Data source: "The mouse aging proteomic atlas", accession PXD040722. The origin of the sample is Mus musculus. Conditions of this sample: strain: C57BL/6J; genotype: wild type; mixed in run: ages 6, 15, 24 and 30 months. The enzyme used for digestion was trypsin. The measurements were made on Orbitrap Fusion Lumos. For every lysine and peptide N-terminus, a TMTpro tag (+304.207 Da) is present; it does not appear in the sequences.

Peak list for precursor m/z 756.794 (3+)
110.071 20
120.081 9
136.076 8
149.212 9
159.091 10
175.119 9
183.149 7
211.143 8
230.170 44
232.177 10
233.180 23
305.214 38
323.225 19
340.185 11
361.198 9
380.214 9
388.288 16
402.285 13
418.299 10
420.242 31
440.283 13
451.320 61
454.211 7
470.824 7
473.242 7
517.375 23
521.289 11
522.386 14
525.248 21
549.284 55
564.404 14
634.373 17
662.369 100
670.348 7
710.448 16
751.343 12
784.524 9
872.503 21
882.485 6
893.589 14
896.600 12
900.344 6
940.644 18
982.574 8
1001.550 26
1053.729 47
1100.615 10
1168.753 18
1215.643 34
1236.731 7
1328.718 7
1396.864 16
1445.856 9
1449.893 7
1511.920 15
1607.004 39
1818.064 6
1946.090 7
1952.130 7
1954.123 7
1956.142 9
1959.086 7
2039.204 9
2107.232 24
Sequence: DELPIEVDLGKK
ID confidence: secure
Modifications: only the fixed ones; Explained intensity: 53%; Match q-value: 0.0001; Species: Mus musculus; Stretches of unproven order: P4-I5, G10-K11
Peak labels:
int LP-CO 183.149
int LP 211.143
whole tag 305.214
int ELP 340.185
b1 420.242
y1 451.320
y3++ 470.824
a2 521.289
b2 549.284
a3 634.373
b3 662.369
b5 872.503
y3 940.644
b6 1001.550
y4 1053.729
b7 1100.615
y5 1168.753
b8 1215.643
b9 1328.718
y7 1396.864
y9 1607.004
b11 1818.064